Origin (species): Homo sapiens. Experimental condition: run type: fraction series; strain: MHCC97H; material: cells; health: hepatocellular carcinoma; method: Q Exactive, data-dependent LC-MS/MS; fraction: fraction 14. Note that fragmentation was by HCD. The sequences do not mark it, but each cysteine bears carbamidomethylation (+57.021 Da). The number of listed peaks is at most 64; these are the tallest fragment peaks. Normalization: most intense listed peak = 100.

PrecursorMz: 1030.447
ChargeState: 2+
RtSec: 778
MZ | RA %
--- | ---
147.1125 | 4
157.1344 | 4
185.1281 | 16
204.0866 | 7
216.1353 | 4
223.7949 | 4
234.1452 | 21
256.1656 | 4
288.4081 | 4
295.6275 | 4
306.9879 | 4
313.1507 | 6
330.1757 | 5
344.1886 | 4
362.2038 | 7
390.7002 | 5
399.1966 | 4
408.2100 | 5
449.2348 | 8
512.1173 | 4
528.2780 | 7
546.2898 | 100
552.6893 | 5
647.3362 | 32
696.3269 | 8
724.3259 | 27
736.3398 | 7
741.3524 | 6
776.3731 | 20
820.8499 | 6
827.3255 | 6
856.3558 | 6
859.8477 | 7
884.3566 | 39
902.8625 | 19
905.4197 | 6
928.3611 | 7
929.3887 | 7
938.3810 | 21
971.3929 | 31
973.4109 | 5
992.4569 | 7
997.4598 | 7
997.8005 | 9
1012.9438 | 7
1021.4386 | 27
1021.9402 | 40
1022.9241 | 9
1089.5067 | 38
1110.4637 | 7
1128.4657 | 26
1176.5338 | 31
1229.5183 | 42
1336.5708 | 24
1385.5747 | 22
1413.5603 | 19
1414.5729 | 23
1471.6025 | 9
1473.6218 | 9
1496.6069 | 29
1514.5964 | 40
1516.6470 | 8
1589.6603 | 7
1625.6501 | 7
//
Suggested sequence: LAASEDHCSPSEETPSQSK
Reliability: near certain
PTMs: only the fixed ones; Intensity explained: 73%; Backbone bonds with an ion: 15 of 18; From protein: DNA annealing helicase and endonuclease ZRANB3 (ZRANB3, Q5FWF4); Residues: 580-598; Taxon: Homo sapiens; Observed mass: 2058.879 Da; Stretches of unproven order: L1-A2, S4-D6
Interpreted peaks: 147.1125: y1; 157.1344: a2; 185.1281: b2; 216.1353: y2-H2O; 234.1452: y2; 256.1656: b3; 313.1507: internal PSQ; 344.1886: y3-H2O; 362.2038: y3; 449.2348: y4; 528.2780: y5-H2O; 546.2898: y5; 647.3362: y6; 696.3269: a7; 724.3259: b7; 776.3731: y7; 856.3558: a8; 884.3566: b8; 902.8625: y16++; 905.4197: y8; 929.3887: y17-H2O++; 938.3810: y17++; 971.3929: b9; 992.4569: y9; 1021.4386: precursor-H2O++; 1021.9402: precursor-NH3++; 1089.5067: y10; 1176.5338: y11; 1336.5708: y12; 1413.5603: b13; 1414.5729: b13 iso1; 1473.6218: y13; 1496.6069: b14-H2O; 1514.5964: b14